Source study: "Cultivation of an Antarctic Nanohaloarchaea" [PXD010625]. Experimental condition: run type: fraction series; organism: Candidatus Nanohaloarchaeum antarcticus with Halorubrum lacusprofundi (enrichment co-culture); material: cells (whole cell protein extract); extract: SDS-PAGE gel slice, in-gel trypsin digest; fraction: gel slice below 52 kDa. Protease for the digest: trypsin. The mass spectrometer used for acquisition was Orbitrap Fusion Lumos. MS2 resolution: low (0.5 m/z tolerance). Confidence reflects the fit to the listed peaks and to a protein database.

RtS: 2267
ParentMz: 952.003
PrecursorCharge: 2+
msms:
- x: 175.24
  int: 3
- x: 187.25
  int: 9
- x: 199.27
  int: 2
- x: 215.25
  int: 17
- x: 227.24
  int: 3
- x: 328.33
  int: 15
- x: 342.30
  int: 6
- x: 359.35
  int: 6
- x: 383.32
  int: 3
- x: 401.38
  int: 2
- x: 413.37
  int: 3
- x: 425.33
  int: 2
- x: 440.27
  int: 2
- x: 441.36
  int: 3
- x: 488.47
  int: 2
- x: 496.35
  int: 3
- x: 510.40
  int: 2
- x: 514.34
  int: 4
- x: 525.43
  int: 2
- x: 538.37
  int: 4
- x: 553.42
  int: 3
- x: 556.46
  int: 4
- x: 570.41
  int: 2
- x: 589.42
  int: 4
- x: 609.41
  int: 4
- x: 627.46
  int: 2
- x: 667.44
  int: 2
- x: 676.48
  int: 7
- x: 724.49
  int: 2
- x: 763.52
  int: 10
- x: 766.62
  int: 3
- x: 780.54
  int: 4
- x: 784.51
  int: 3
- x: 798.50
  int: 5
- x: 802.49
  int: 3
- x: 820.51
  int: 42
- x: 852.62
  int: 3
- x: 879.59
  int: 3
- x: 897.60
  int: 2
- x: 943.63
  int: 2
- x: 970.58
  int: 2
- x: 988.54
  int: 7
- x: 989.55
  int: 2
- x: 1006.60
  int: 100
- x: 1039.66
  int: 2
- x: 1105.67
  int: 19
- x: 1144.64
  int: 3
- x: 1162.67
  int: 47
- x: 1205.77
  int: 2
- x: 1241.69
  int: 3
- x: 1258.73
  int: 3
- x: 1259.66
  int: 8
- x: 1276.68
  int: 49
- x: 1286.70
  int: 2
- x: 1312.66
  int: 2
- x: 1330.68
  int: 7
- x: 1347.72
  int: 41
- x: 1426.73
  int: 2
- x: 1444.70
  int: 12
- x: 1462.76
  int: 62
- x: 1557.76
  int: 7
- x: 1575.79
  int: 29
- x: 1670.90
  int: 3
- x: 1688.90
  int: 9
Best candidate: TLLLDANGVWGSSTEALR
Posterior probability: 99%
Modifications: none; Elemental formula: C83H135N23O28; Intensity explained: 89%; Cleavages seen: 15 of 17; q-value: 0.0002; Neutral mass: 1901.991 Da
Peak assignments: 175.24: y1 | 359.35: y3 | 488.47: y4 | 589.42: y5 | 676.48: y6 | 763.52: y7 | 820.51: y8 | 1006.60: y9 | 1105.67: y10 | 553.42: y10^2 | 1162.67: y11 | 1276.68: y12 | 1347.72: y13 | 1462.76: y14 | 1575.79: y15 | 1688.90: y16 | 215.25: b2 | 328.33: b3 | 441.36: b4 | 556.46: b5 | 627.46: b6 | 798.50: b8 | 897.60: b9 | 342.30: y3-NH3 | 802.49: y8-H2O | 988.54: y9-H2O | 1144.64: y11-H2O | 1258.73: y12-H2O | 1259.66: y12-NH3 | 1330.68: y13-NH3 | 1444.70: y14-H2O | 1670.90: y16-H2O | 538.37: b5-H2O | 609.41: b6-H2O | 724.49: b7-NH3 | 780.54: b8-H2O | 879.59: b9-H2O | 187.25: a2 | 413.37: a4